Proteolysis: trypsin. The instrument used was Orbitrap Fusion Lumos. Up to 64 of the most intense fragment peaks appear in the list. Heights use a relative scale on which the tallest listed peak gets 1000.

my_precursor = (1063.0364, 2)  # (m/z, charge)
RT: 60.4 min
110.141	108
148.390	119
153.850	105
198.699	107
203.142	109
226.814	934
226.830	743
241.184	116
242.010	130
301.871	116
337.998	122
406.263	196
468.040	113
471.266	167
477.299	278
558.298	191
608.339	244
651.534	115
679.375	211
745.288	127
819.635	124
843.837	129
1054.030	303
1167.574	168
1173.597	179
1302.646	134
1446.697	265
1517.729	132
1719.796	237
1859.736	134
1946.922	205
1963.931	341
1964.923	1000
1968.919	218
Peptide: [+304.2071]-TAMASGESQWITSPQAR
Match probability: 0.99
Mods: a TMTpro tag on the N-terminus
Precursor error: -0.6 ppm
Measured neutral mass: 2124.058 Da
Fragment assignments: prec-H2O^2 (1054.030) | b2 (477.299) | y13 (1446.697) | b3 (608.339) | y16 (1719.796) | b4 (679.375) | b1 (406.263) | y5 (558.298) | y10 (1173.597) | b9 (1167.574) | y4 (471.266) | y11 (1302.646) | y14 (1517.729)